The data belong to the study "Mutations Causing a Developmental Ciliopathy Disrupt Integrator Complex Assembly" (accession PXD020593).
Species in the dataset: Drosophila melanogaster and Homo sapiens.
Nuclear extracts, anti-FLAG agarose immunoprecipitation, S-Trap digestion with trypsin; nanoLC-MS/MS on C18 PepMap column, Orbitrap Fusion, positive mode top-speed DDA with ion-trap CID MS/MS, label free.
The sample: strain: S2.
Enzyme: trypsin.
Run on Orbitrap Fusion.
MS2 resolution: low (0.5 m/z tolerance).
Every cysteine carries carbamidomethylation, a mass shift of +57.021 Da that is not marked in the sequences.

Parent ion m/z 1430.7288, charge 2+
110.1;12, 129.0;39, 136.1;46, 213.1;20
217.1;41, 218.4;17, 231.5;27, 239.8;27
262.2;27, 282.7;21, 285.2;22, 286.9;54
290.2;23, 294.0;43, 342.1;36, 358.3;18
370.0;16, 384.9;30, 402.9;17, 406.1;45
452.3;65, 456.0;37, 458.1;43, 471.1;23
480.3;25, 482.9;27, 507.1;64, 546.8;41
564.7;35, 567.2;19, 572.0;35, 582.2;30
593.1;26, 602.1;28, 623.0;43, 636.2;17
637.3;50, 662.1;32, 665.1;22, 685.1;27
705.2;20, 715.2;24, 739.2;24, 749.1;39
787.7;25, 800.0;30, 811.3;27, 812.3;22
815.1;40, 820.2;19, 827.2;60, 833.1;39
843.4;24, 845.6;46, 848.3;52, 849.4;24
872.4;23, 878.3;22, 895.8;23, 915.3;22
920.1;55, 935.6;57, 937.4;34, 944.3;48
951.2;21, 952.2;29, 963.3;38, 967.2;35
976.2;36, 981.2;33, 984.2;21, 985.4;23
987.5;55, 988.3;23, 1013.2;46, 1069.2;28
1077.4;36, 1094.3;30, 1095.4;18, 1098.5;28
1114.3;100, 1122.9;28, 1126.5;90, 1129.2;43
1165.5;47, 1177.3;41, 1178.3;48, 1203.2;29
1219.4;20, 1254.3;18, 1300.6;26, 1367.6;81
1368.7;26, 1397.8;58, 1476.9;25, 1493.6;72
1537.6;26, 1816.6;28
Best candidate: IYETPETEYKIPPPSKPLDDLSEAK, high
Mods: none | Elemental formula: C130H202N28O44 | Calculated monoisotopic mass: 2859.4430 Da | Bonds covered: 9 of 24 | Neutral mass: 2859.443 Da | Residues the ladder does not order: I1-E3, E6-E8, P12-K16, P17-D19, D20-K25
Matched peaks: 662.1 y6; 987.5 y9 +PLD; 1493.6 y14; 1129.2 y20^2; 406.1 b3 +IYE; 507.1 b4 +T; 963.3 b8; 1126.5 b9 +Y; 1254.3 b10 +K; 1367.6 b11 +I; 129.0 y1-H2O; 872.4 y8-H2O; 715.2 b6-H2O; 705.2 a6; 1098.5 a9 or y10-NH3; 136.1 immonium Y; 988.3 y9 M+1; 1368.7 b11 M+1